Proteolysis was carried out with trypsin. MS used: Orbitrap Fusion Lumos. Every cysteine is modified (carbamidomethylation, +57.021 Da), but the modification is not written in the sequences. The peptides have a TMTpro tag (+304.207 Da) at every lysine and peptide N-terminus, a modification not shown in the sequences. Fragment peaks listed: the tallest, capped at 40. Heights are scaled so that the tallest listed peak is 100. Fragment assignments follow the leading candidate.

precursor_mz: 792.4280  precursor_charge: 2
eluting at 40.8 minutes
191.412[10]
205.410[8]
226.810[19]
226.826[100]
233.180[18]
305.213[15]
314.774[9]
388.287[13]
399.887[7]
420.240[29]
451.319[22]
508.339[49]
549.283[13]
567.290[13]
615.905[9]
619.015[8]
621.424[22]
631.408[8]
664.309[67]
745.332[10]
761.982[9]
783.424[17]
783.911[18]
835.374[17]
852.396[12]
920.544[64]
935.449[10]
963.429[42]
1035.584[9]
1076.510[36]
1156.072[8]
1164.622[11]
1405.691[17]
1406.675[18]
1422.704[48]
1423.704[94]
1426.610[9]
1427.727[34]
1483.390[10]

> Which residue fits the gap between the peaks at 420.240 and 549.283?
Here the gap is 129.043, a match for glutamate (E) with its residue mass of 129.043.

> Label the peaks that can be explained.
y1 +K = 451.32; y2 +G = 508.34; y3 +I = 621.42; y6 +GNQ = 920.54; y8 +EN[+0.9840] = 1164.62; b1 +D = 420.24; b2 +E = 549.28; b3 +N[+0.9840] = 664.31; b5 +GN = 835.37; b6 +Q = 963.43; b7 +I = 1076.51; prec-H2O 2+ = 783.42; prec-NH3 2+ = 783.91; tag ion = 305.21

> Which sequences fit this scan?
DEN[+0.9840]GNQIGK - 99%

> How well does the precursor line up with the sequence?
Theoretical m/z 792.4297; mass error -2.1 ppm.

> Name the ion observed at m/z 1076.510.
The signal at m/z 1076.510 is annotated b7: the first 7 residues (DENGNQI), charge 1+.

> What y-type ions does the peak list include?
y1, y2, y3, y6 and y8.